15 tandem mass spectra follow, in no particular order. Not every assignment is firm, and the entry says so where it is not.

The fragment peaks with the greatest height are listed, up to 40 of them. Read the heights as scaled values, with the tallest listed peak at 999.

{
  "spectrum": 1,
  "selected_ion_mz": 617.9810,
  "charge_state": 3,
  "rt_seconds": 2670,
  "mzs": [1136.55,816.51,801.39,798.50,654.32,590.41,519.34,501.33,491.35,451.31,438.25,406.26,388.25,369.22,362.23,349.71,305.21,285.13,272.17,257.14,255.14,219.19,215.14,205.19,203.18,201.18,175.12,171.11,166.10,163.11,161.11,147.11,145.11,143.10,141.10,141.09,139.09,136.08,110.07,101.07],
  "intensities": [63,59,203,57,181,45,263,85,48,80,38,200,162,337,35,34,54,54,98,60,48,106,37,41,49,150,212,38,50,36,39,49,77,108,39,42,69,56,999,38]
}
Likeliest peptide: [iTRAQ8plex]-TIVPTHFSES[Phospho]PPR (fairly confident); or [iTRAQ8plex]-TIVPTHFS[Phospho]ESPPR (doubtful)
Molecular formula: C73[13C]7H127N21[15N]O26P
Annotation for the first candidate:
  110.07 imm(H)
  369.22 y3
  519.34 b2
  175.12 y1
  801.39 y7-H3PO4
  406.26 b1
  654.32 y6-H3PO4
  272.17 y2
  501.33 b2-H2O
  1136.55 y10-H3PO4
  257.14 int. HF-CO
  816.51 b5
  798.50 b5-H2O
  285.13 int. HF
  491.35 a2
  255.14 y2-NH3
  590.41 a3
  438.25 y4-H3PO4

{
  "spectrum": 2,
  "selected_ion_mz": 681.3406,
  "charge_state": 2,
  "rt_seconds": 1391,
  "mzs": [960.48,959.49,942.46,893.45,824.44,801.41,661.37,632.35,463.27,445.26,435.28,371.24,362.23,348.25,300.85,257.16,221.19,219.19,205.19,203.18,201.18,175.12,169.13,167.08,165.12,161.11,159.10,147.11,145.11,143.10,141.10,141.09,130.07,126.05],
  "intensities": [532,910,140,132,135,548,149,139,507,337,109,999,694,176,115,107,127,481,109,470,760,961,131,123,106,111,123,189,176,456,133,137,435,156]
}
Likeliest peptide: [iTRAQ8plex]-GTPTYS[Phospho]PVR (confident)
Molecular formula: C50[13C]7H93N15[15N]O20P
Annotation:
  371.24 y3
  175.12 y1
  362.23 b1
  801.41 y7-H3PO4
  463.27 b2
  445.26 b2-H2O
  661.37 b4
  632.35 prec-H3PO4++
  824.44 b5
  893.45 b6-H3PO4
  435.28 a2
  257.16 y2-NH3

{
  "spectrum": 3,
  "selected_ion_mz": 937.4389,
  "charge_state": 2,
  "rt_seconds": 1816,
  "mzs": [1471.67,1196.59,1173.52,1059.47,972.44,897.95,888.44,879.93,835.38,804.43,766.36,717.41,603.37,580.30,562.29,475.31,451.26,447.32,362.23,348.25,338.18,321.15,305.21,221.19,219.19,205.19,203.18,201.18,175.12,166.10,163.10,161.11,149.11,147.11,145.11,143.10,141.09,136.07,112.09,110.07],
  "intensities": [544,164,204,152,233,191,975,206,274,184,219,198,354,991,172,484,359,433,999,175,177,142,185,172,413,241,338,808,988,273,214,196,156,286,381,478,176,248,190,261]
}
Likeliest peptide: [iTRAQ8plex]-GLQNSHS[Phospho]ADELYR (confident)
Molecular formula: C69[13C]7H121N23[15N]O29P
Annotation:
  362.23 b1
  580.30 y4
  175.12 y1
  888.44 prec-H3PO4++
  475.31 b2
  447.32 a2
  451.26 y3
  603.37 b3
  835.38 y7-H3PO4
  110.07 imm(H)
  136.07 imm(Y)
  972.44 y8-H3PO4
  766.36 y6
  1173.52 y10-H3PO4
  717.41 b4
  112.09 imm(R-NH3)
  305.21 tag ion
  804.43 b5
  338.18 y2
  562.29 y4-H2O
  1196.59 b9-H3PO4
  1059.47 y9-H3PO4
  321.15 y2-NH3

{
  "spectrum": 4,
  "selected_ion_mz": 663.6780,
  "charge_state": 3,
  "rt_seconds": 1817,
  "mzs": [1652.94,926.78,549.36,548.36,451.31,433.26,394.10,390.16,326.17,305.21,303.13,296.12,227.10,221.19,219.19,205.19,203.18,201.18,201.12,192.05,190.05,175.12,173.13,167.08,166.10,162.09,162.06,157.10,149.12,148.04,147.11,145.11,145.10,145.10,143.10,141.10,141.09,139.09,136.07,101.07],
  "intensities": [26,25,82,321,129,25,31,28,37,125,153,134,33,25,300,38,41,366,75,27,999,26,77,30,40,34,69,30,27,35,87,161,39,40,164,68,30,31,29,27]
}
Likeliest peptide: [Acetyl]-M[Oxidation]LSPES[Phospho]PEK[iTRAQ8plex]PK[iTRAQ8plex] (fairly confident)
Molecular formula: C70[13C]14H142N19[15N]2O29PS
Annotation:
  190.05 b1
  548.36 y2
  303.13 b2
  451.31 y1
  305.21 tag ion
  173.13 int. LS-CO
  201.12 int. LS
  162.06 a1
  326.17 b3-CH4SO
  227.10 int. PE
  394.10 int. PES[Phospho]
  390.16 b3

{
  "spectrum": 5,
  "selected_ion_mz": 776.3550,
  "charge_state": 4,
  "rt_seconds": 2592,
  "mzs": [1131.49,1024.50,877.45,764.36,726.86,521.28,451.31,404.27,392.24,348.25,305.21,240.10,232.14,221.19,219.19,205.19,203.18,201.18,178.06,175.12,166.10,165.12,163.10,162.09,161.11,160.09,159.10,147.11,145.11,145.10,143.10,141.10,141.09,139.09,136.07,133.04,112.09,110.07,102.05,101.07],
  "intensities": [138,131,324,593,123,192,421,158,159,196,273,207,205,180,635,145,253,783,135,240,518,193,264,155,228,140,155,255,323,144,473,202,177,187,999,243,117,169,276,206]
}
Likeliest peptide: [iTRAQ8plex]-SEQDLFYDC[Carbamidomethyl]QGPGEDS[Phospho]PK[iTRAQ8plex]EGR (leaning); or [iTRAQ8plex]-SEQDLFY[Phospho]DC[Carbamidomethyl]QGPGEDSPK[iTRAQ8plex]EGR (doubtful)
Annotation for the first candidate:
  136.07 imm(Y)
  764.36 b4
  877.45 b5
  102.05 imm(E)
  133.04 imm(C(cam))
  175.12 y1
  101.07 imm(Q)
  232.14 y2
  521.28 b2
  392.24 b1
  112.09 imm(R-NH3)

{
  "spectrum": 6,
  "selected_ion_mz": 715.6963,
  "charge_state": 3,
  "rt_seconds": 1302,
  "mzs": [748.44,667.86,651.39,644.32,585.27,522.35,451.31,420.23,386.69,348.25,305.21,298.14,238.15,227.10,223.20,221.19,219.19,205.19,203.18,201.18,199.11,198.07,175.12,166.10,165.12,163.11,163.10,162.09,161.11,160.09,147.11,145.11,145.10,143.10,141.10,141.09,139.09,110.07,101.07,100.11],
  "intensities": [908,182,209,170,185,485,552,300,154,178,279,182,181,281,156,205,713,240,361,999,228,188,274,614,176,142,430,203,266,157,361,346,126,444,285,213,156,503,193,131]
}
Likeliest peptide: [iTRAQ8plex]-NS[Phospho]HQSSATSLPEAK[iTRAQ8plex] (leaning); or [iTRAQ8plex]-NSHQS[Phospho]SATSLPEAK[iTRAQ8plex] (doubtful); or [iTRAQ8plex]-NSHQSS[Phospho]ATSLPEAK[iTRAQ8plex] (doubtful); or [iTRAQ8plex]-NSHQSSATS[Phospho]LPEAK[iTRAQ8plex] (doubtful)
Annotation for the first candidate:
  748.44 y4
  451.31 y1
  110.07 imm(H)
  522.35 y2
  651.39 y3
  101.07 imm(Q)

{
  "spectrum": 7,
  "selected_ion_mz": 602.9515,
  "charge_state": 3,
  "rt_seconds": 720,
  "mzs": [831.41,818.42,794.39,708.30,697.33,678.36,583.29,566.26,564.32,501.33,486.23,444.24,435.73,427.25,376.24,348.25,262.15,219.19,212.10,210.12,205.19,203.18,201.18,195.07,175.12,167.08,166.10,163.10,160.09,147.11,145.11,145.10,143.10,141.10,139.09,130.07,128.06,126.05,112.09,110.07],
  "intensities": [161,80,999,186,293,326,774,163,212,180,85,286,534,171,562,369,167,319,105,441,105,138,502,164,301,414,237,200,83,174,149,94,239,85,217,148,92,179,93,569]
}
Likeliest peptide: [iTRAQ8plex]-ATSNAS[Phospho]PPNPSHSR (confident)
Molecular formula: C64[13C]7H116N24[15N]O28P
Annotation:
  794.39 y7
  583.29 y5
  110.07 imm(H)
  376.24 b1
  348.25 a1
  678.36 b4
  175.12 y1
  697.33 y6
  564.32 b3
  262.15 y2
  566.26 y5-NH3
  212.10 int. PN
  112.09 imm(R-NH3)
  486.23 y4
  818.42 b6-H3PO4

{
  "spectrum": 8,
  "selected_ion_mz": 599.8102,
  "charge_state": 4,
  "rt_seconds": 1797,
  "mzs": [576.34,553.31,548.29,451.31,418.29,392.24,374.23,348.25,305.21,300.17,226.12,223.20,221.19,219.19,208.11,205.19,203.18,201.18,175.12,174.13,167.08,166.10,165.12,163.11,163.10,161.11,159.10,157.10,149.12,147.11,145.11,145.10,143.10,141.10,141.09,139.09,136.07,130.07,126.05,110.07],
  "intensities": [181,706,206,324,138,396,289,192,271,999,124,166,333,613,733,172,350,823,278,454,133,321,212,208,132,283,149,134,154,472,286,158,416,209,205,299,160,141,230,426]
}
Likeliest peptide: [iTRAQ8plex]-SSS[Phospho]PPPPLPK[iTRAQ8plex]S[Phospho]PPPSR (leaning); or [iTRAQ8plex]-SS[Phospho]SPPPPLPK[iTRAQ8plex]S[Phospho]PPPSR (doubtful)
Annotation for the first candidate:
  553.31 y5
  392.24 b1
  175.12 y1
  548.29 b3-H3PO4
  576.34 y8-H3PO4++

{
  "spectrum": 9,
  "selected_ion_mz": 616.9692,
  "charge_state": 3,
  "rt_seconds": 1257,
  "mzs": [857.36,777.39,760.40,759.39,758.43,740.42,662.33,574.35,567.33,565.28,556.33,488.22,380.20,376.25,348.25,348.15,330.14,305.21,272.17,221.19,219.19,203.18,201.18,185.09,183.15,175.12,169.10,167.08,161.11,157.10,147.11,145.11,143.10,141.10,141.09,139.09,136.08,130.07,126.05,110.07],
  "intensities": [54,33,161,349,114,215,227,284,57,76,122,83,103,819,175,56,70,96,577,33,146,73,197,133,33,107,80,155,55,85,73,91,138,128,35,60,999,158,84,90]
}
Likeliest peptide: [iTRAQ8plex]-APTPSYAPPSHS[Phospho]PR (fairly confident); or [iTRAQ8plex]-APTPSYAPPS[Phospho]HSPR (doubtful)
Molecular formula: C72[13C]7H122N22[15N]O26P
Annotation for the first candidate:
  136.08 imm(Y)
  376.25 b1
  272.17 y2
  759.39 y7-H3PO4
  574.35 b3
  662.33 y6-H3PO4
  740.42 b5-H2O
  348.25 a1
  167.08 int. PS-H2O
  185.09 int. PS
  141.10 int. AP-CO
  556.33 b3-H2O
  758.43 b5
  175.12 y1
  380.20 y7-H3PO4++
  305.21 tag ion
  110.07 imm(H)
  157.10 int. PS-CO
  169.10 int. AP
  565.28 y5-H3PO4
  330.14 int. PSY-H2O
  348.15 int. PSY
  857.36 y7

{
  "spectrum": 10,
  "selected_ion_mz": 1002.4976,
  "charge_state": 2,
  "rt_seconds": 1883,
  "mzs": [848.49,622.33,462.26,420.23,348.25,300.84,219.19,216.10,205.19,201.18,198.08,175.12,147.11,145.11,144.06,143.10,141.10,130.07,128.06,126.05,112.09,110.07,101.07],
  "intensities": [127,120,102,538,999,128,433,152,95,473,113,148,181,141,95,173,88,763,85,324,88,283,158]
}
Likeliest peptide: [iTRAQ8plex]-DTTLITHSS[Phospho]TTSVTR (doubtful); or [iTRAQ8plex]-DTTLITHS[Phospho]STTSVTR (doubtful); or [iTRAQ8plex]-DTTLIT[Phospho]HSSTTSVTR (doubtful); or [iTRAQ8plex]-DTTLITHSSTT[Phospho]SVTR (doubtful)
Annotation for the first candidate:
  420.23 b1
  110.07 imm(H)
  175.12 y1
  848.49 b5
  622.33 b3
  462.26 y4
  112.09 imm(R-NH3)

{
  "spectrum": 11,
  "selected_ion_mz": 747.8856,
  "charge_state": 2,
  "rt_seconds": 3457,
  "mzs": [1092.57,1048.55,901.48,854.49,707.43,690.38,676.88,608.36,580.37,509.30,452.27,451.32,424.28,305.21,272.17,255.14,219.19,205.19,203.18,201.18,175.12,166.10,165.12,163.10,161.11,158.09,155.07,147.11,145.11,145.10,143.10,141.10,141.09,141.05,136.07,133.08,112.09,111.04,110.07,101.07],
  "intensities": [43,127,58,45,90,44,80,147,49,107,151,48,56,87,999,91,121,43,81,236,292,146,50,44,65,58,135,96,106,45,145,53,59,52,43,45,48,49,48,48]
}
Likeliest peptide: [iTRAQ8plex]-FGVVFSTT[Phospho]PR (leaning); or [iTRAQ8plex]-FGVVFS[Phospho]TTPR (doubtful); or [iTRAQ8plex]-FGVVFST[Phospho]TPR (doubtful)
Annotation for the first candidate:
  272.17 y2
  175.12 y1
  452.27 b1
  608.36 b3
  509.30 b2
  255.14 y2-NH3
  707.43 b4
  305.21 tag ion
  158.09 y1-NH3
  424.28 a1
  580.37 a3
  112.09 imm(R-NH3)
  854.49 b5

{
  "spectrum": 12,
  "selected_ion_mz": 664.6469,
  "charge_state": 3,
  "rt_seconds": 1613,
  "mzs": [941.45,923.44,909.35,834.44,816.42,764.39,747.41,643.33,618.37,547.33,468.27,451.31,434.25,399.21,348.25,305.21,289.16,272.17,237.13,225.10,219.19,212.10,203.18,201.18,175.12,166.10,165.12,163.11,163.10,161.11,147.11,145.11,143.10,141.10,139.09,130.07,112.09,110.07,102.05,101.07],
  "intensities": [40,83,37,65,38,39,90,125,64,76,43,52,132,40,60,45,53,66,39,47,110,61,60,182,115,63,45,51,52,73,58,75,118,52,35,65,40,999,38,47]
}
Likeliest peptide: [iTRAQ8plex]-ELAESHPNS[Phospho]PFHSR (fairly confident); or [iTRAQ8plex]-ELAES[Phospho]HPNSPFHSR (doubtful)
Molecular formula: C76[13C]7H127N25[15N]O29P
Annotation for the first candidate:
  110.07 imm(H)
  434.25 b1
  643.33 y5
  175.12 y1
  747.41 b4
  923.44 y8-H3PO4
  547.33 b2
  834.44 b5
  618.37 b3
  212.10 int. PN
  225.10 int. SH
  399.21 y3
  112.09 imm(R-NH3)
  816.42 b5-H2O
  102.05 imm(E)

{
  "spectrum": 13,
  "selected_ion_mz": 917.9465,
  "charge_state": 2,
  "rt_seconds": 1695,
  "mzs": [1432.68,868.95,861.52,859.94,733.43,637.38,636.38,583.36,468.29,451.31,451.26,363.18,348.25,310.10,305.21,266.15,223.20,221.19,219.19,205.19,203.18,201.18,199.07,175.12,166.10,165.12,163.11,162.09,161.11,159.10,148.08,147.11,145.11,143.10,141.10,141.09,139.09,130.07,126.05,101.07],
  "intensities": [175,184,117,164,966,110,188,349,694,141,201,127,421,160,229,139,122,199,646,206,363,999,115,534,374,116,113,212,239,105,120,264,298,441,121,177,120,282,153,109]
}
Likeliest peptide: [Acetyl]-S[Phospho]SEEDK[iTRAQ8plex]PPAPPVR (leaning); or [Acetyl]-SS[Phospho]EEDK[iTRAQ8plex]PPAPPVR (doubtful)
Annotation for the first candidate:
  733.43 y7
  468.29 y4
  175.12 y1
  583.36 y8++
  451.26 y4-NH3
  636.38 y6
  868.95 prec-H3PO4++
  266.15 int. PPA
  199.07 b2-H3PO4

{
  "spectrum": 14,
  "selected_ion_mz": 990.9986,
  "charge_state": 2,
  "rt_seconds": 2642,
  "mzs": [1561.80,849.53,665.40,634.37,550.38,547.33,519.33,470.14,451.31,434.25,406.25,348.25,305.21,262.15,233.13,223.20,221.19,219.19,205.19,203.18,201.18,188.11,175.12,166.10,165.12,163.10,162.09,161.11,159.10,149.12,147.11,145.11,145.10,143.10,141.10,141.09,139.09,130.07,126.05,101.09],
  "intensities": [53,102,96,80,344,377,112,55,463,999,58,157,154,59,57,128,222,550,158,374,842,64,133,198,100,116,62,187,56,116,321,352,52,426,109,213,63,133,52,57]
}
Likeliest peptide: [iTRAQ8plex]-EISS[Phospho]SEDALDVK[iTRAQ8plex] (leaning); or [iTRAQ8plex]-EISSS[Phospho]EDALDVK[iTRAQ8plex] (doubtful); or [iTRAQ8plex]-EIS[Phospho]SSEDALDVK[iTRAQ8plex] (doubtful)
Annotation for the first candidate:
  434.25 b1
  451.31 y1
  547.33 b2
  550.38 y2
  305.21 tag ion
  519.33 a2
  849.53 y5
  665.40 y3
  406.25 a1

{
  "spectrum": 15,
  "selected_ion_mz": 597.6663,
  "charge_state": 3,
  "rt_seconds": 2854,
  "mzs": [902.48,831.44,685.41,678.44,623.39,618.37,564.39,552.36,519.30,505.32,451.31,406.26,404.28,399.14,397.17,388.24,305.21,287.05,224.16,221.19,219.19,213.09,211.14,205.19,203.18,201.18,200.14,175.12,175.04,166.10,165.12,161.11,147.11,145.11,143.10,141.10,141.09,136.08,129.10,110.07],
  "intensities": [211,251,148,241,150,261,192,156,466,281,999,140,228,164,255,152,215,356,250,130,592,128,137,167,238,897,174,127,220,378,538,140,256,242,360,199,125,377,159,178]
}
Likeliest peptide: [iTRAQ8plex]-VDVS[Phospho]GSAINIK[iTRAQ8plex] (tentative); or [iTRAQ8plex]-VDVSGS[Phospho]AINIK[iTRAQ8plex] (tentative)
Annotation for the first candidate:
  451.31 y1
  519.30 b2
  618.37 b3
  831.44 b6-H3PO4
  678.44 y3
  404.28 b1
  305.21 tag ion
  902.48 b7-H3PO4
  564.39 y2

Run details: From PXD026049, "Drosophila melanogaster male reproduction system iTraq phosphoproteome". Biological source: Drosophila melanogaster. The study asks how Wolbachia (wMel) infection changes the phosphoproteome of the male reproductive system of Drosophila melanogaster, in relation to spermatogenesis. Male reproductive systems from Wolbachia-infected flies and uninfected (Wolbachia-free) flies were compared in three biological replicates each using iTRAQ labelling and phosphopeptide enrichment. Conditions of this sample: material: male reproductive system (testis, accessory gland, ejaculatory duct, ejaculatory bulb); extract: TiO2 phosphopeptide enrichment; mixed conditions: Wolbachia wMel-infected and uninfected males, 3 replicates each. Protease: trypsin. The instrument in this experiment was Q Exactive HF; ions were fragmented by HCD.